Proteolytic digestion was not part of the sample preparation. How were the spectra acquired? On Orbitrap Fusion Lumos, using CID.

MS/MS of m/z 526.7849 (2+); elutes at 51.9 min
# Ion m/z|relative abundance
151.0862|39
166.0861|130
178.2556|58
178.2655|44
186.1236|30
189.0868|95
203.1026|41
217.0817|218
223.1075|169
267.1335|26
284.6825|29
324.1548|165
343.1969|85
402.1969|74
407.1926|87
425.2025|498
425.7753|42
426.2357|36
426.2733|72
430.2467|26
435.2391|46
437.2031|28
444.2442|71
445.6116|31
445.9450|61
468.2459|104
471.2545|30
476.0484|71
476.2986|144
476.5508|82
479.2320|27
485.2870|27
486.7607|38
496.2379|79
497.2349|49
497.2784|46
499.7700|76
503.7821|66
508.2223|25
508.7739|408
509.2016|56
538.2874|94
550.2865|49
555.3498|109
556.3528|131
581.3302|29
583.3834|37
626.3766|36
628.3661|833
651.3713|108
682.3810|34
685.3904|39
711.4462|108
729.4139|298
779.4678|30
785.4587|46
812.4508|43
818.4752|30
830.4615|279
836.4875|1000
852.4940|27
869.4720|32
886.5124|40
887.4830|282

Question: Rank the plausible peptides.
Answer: SEGKILTTGF [very strong, 99%]

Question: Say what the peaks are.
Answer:
m/z 836.4875: y8
m/z 628.3661: b6
m/z 425.2025: y4
m/z 729.4139: b7
m/z 887.4830: b9
m/z 830.4615: b8
m/z 217.0817: b2
m/z 223.1075: y2
m/z 324.1548: y3
m/z 166.0861: y1
m/z 651.3713: y6
m/z 189.0868: a2
m/z 538.2874: y5
m/z 407.1926: y4-H2O
m/z 402.1969: b4
m/z 444.2442: b9²⁺
m/z 435.2391: b9-H2O²⁺
m/z 812.4508: b8-H2O
m/z 203.1026: internal TT
m/z 869.4720: b9-H2O
m/z 779.4678: y7
m/z 818.4752: y8-H2O
m/z 186.1236: internal GK